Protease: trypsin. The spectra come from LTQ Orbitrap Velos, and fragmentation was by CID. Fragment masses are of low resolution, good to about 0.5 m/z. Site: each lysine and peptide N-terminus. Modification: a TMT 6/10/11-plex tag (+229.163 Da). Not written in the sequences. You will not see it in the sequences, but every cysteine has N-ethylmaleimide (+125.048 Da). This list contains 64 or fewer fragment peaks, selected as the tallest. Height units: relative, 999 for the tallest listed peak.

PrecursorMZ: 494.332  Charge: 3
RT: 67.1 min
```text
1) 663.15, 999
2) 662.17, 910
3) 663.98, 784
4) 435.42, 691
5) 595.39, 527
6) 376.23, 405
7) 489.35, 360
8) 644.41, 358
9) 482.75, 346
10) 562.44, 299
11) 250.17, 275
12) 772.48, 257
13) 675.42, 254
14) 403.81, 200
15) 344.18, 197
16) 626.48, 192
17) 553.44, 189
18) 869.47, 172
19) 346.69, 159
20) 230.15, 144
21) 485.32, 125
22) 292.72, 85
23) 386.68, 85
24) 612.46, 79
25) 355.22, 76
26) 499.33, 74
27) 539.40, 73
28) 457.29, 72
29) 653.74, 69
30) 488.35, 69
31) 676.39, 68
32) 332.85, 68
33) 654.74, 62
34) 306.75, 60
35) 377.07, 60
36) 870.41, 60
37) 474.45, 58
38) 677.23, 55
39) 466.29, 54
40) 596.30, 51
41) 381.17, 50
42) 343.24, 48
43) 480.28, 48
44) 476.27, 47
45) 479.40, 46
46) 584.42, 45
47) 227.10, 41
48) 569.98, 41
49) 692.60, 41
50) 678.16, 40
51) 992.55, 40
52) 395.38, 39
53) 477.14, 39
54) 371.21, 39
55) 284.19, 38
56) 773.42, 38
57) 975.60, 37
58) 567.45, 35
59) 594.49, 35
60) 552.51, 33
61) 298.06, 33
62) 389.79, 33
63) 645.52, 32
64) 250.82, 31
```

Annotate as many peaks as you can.
y1	376.23
y2	489.35
y3	675.42
y4	772.48
y4^2+	386.68
y5	869.47
y5^2+	435.42
y7^2+	569.98
b1	343.24
b2	499.33
b2^2+	250.17
b3	612.46
b3^2+	306.75
b4^2+	355.22
b5^2+	403.81
b6	992.55
b7^2+	553.44
b3-18	594.49
b3-17	595.39
b6-17	975.60
a3	584.42
b4-17^2+ or b4-18^2+	346.69
y1 13C	377.07
b3-17 13C	596.30
y3 13C	676.39
y4 13C	773.42
y5 13C	870.41

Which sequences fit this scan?
LRLPPWLK [very high]

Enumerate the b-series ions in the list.
b1, b2, b3, b4, b5, b6 and b7.

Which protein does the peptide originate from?
Lipoyl synthase, mitochondrial (Lias, Q99M04), residues 73 to 80.

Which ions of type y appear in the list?
y1, y2, y3, y4, y5 and y7.

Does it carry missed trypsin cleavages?
n = 1; after R2.